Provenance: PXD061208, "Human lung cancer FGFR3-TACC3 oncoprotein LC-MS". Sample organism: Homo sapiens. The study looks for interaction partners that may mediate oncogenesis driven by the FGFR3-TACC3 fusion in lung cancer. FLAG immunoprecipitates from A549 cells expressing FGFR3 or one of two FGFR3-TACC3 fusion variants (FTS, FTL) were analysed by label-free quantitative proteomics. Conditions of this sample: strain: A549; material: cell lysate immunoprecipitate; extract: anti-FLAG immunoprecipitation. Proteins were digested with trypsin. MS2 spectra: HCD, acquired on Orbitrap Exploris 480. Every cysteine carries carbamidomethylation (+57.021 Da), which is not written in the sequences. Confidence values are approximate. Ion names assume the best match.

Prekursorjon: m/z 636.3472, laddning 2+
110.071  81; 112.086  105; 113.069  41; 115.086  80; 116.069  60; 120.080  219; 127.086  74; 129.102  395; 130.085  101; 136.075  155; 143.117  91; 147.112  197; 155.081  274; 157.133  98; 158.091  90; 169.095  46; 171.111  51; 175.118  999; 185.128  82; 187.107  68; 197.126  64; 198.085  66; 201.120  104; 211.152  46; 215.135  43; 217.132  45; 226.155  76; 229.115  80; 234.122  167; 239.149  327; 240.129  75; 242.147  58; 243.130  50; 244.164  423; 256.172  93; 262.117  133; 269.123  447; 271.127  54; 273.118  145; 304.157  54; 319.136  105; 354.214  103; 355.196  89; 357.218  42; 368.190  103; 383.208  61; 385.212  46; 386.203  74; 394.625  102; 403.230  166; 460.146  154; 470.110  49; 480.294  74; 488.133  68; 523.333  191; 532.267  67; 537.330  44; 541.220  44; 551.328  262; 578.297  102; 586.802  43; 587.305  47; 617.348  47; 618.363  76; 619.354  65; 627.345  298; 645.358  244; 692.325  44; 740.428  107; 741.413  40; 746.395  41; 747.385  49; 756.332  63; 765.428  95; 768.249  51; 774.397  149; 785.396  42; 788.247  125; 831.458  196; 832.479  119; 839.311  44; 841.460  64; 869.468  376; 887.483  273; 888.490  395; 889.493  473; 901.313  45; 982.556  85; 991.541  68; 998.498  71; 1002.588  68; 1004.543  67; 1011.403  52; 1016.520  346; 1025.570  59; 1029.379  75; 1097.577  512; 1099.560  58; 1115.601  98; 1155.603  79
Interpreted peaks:
175.118	y1 +R
403.230	y3 +LD
532.267	y4 +E
645.358	y5 +L
774.397	y6 +E
887.483	y7 +L
1016.520	y8 +E
256.172	b2 +VR
385.212	b3 +E
627.345	b5 +LE
740.428	b6 +L
869.468	b7 +E
982.556	b8 +L
1097.577	b9 +D
158.091	y1-NH3
273.118	y2-NH3
386.203	y3-NH3
998.498	y8-H2O
1155.603	y9-NH3
578.297	y9-NH3++
239.149	b2-NH3
368.190	b3-NH3
480.294	b4-H2O
357.218	a3
112.086	Imm-R-NH3
Rank 1: VRELELELDR (secure, 99%)
PTMs: none
Cleavages seen: 8 of 9
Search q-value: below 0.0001
From protein: Protein HEXIM1 (HEXIM1, O94992)
Position in protein: 322-331
Precursor neutral mass: 1270.680 Da